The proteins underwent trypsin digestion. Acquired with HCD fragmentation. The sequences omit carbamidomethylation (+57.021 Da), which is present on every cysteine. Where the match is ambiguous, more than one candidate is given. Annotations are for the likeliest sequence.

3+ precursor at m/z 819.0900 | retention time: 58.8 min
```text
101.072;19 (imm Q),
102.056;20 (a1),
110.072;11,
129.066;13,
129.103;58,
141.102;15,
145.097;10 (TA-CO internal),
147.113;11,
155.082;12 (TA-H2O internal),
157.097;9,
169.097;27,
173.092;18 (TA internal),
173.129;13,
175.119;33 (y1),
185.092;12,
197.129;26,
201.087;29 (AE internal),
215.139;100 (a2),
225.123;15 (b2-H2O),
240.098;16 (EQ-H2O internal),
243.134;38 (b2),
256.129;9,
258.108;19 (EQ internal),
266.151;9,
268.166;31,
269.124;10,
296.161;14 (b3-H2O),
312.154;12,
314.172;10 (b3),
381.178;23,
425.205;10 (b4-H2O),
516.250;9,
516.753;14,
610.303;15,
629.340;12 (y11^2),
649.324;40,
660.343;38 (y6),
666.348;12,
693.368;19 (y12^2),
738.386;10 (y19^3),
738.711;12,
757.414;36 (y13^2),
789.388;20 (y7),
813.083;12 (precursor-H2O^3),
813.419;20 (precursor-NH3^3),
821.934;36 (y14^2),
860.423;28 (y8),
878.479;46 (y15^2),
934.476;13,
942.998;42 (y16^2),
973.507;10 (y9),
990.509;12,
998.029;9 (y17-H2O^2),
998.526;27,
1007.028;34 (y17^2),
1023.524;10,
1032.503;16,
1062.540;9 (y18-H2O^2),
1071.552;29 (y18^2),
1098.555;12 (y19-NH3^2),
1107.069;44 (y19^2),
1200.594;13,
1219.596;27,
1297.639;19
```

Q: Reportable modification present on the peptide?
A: Nope.

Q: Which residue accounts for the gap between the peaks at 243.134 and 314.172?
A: It works out to 71.038, which fits alanine (A) (residue mass 71.037).

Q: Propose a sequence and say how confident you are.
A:
#1 ELAEQELEKQRQLAEGTAQQR, high